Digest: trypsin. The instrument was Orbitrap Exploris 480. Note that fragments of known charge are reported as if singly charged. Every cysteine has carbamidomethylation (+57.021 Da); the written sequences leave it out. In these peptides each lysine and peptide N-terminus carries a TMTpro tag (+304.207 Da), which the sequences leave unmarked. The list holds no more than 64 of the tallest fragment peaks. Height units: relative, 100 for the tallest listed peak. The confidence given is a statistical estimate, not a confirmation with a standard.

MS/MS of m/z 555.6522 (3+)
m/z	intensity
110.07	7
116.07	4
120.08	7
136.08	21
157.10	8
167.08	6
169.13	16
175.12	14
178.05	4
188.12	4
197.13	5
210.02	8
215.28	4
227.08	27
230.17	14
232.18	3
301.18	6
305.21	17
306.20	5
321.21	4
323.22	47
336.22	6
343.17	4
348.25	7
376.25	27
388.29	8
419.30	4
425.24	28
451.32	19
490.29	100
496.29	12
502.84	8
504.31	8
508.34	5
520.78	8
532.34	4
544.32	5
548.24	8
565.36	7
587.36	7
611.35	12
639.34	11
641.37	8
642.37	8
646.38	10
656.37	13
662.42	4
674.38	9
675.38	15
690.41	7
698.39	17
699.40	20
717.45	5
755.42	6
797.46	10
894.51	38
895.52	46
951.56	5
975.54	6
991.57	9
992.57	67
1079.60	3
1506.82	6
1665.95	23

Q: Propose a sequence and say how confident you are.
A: ANPSPPVGPALGQR
Est. probability: 0.99
Not ruled out: -

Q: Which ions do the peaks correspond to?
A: y1 = 175.12, y5 = 544.32, y6 = 641.37, y7 = 698.39, y8 = 797.46, y9 = 894.51, y10 = 991.57, y10^2 = 496.29, b1 = 376.25, b2 = 490.29, b4 = 674.38, y3-17 = 343.17, b4-18 = 656.37, a1 = 348.25, a4 = 646.38, tag ion = 305.21

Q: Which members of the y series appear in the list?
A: y1, y5, y6, y7, y8, y9 and y10.

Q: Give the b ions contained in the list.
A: b1, b2 and b4.

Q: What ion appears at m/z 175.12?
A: At m/z 175.12 the ion is y1, which denotes the last residue (R), charge 1+.

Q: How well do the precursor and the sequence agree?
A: The error is +1.0 ppm relative to the theoretical m/z of 555.6516.